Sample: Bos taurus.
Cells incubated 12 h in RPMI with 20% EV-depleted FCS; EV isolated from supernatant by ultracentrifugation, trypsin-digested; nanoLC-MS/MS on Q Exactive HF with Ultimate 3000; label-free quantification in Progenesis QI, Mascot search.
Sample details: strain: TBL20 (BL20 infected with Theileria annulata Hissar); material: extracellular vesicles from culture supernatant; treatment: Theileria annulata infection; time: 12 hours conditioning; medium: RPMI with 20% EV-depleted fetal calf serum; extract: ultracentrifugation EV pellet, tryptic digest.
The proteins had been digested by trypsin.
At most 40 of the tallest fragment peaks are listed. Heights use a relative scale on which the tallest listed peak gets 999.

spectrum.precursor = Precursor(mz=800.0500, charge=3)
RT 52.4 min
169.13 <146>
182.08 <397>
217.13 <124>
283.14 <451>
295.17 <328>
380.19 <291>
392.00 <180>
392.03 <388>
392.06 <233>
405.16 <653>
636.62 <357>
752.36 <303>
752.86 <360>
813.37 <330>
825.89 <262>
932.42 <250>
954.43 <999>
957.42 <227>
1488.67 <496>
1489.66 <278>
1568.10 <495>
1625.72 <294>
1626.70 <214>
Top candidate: C(+57.02)PFPSRPDNGFVNHPANPVLY
Certainty: 90%
PTMs: carbamidomethylation on C1
Precursor error: -1.8 ppm
Intensity explained: 55%
Bonds covered: 7 of 20
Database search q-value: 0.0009
Source protein: Beta-2-glycoprotein 1 (APOH, P17690)
Neutral mass: 2397.128 Da
Order not shown by the fragments: C1-F3, P4-D8, N9-N13, P15-N17, P18-V19
Peak annotations: 182.08 y1 | 283.14 internal-PAN | 295.17 y2 | 380.19 internal-PANP | 405.16 b3 | 813.37 b14++ | 954.43 b17++ | 957.42 b8 | 1488.67 b13 | 1625.72 b14